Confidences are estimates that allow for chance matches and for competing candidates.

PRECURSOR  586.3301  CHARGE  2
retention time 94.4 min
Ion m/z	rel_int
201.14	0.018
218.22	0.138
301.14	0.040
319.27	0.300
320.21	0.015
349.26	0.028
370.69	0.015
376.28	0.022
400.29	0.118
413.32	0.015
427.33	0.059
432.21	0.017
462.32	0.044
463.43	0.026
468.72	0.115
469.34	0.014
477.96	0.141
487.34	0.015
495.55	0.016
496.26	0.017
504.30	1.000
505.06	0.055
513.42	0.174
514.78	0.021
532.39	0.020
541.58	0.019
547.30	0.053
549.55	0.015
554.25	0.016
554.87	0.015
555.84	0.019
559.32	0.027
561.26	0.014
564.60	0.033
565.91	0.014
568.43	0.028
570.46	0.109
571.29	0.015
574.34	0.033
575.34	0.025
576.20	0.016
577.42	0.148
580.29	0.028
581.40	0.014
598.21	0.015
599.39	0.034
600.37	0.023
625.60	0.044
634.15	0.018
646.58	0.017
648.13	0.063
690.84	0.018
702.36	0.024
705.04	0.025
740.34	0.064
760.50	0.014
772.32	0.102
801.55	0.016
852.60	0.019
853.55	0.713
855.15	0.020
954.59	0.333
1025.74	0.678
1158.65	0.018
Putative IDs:
1. [TMT6plex]-GLPQDITAQ	very high, 99%
Modified residues: a TMT 6/10/11-plex tag on the N-terminus | Precursor error: +0.8 ppm | Species: Paratrimastix pyriformis | Peptide ends: one end was not made by the enzyme
Peak annotations: 218.22 is y2, 319.27 is y3, 547.30 is y5, 772.32 is y7, 400.29 is b2, 625.60 is b4, 740.34 is b5, 853.55 is b6, 954.59 is b7, 1025.74 is b8, 301.14 is y3-H2O, 577.42 is prec-H2O++

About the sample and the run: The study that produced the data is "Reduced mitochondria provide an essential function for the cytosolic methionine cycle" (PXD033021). The sample originates from Paratrimastix pyriformis. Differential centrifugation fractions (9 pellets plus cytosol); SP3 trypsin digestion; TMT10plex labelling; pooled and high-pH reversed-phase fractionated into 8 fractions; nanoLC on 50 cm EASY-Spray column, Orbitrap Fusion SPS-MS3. Experimental condition: material: cells; tmt channels: differential centrifugation subcellular fractions (LOPIT). Digestion of the proteins employed trypsin. For these measurements the instrument was Orbitrap Fusion and fragmentation was done by CID. Low-resolution MS/MS; allow 0.5 m/z on fragment masses.